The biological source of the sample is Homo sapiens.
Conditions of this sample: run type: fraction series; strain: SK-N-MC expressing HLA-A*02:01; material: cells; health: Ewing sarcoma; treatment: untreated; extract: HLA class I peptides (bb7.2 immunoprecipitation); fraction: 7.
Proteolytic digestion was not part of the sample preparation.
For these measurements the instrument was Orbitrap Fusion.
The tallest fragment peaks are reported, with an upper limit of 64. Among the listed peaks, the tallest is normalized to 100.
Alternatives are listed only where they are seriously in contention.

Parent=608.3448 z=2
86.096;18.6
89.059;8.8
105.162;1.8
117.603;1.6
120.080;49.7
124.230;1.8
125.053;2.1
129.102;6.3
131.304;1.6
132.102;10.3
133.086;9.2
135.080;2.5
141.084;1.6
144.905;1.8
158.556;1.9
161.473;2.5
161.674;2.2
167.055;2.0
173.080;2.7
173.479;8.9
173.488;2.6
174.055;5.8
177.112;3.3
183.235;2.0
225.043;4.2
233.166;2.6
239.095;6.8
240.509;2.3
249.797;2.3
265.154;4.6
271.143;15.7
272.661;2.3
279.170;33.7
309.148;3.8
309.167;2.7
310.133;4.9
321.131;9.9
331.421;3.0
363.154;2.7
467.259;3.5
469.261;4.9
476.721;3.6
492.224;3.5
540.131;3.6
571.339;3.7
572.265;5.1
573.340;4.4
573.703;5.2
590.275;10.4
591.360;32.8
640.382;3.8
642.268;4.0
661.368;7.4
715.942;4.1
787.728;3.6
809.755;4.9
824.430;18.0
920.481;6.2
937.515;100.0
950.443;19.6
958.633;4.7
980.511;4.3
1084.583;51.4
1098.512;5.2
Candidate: KLQQYYIFI (confidence 0.95)
Mods: none
Molecular formula: C61H90N12O14
Calculated monoisotopic mass: 1214.6699 Da
Intensity explained: 53%
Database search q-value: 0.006
Protein: Probable ATP-dependent RNA helicase DDX47 (DDX47, Q9H0S4)
Residues: 237-245
Organism: Homo sapiens
Neutral mass: 1214.675 Da
Fragment ions: b7 = 937.515 | b8 = 1084.583 | Imm-F = 120.080 | y2 = 279.170 | Imm-L/I = 86.096 | b6 = 824.430 | y1 = 132.102 | b5 = 661.368 | b7-NH3 = 920.481 | b7^2+ = 469.261